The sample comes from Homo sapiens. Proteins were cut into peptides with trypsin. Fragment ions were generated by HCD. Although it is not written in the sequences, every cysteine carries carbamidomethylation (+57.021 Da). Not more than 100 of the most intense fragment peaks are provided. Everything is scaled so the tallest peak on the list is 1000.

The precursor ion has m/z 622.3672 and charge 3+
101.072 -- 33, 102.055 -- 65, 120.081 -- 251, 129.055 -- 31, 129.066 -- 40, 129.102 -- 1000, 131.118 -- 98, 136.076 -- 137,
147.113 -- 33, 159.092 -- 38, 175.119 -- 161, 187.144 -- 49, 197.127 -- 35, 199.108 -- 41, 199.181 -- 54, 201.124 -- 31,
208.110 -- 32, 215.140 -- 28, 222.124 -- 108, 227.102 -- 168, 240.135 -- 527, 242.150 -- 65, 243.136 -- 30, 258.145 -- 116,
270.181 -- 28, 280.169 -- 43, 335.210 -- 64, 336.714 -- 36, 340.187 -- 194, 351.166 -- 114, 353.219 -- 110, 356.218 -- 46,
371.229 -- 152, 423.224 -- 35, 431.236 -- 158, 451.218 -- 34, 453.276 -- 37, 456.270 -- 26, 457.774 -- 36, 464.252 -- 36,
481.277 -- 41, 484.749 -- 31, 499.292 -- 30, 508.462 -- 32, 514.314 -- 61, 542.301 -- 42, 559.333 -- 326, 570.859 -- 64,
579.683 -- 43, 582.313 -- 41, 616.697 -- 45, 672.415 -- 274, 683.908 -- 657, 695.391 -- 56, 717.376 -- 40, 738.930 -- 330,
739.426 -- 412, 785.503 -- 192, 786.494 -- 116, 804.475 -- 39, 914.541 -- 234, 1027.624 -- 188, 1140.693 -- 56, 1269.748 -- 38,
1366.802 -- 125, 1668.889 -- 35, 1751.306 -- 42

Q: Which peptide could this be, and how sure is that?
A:
  EKIQPEILELIKQQR [99%]

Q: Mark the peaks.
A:
y11^2+ 683.908
b2-H2O 240.135
y12-NH3^2+ 739.426
y12-H2O^2+ 738.930
y4 559.333
y5 672.415
y7 914.541
internal PEI 340.187
y6 785.503
y8 1027.624
internal PE 227.102
y1 175.119
y3 431.236
b3 371.229
y11 1366.802
b2 258.145
b3-H2O 353.219
internal IQ 242.150
a1 102.055
y9^2+ 570.859
y8^2+ 514.314
y9 1140.693
internal EIL 356.218
p-NH3^3+ 616.697
y4^2+ 280.169
y4-NH3 542.301
internal PEILE 582.313
internal PE-CO 199.108
b4-H2O 481.277
y13^2+ 804.475
y10 1269.748
y5^2+ 336.714
y7^2+ 457.774
imm. Q 101.072
internal EI 243.136
b4 499.292
internal EI-CO 215.140

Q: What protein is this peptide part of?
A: Engulfment and cell motility protein 1 (ELMO1, Q92556), residues 538 to 552; the same sequence is also encoded elsewhere (other genes: 1).

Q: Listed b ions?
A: b2, b3 and b4.

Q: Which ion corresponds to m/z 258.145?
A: You are looking at b2 at m/z 258.145, which corresponds to the first 2 residues (EK), charge 1+.

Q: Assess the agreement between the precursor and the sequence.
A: From the calculated m/z, 622.3667, an error of +0.8 ppm follows.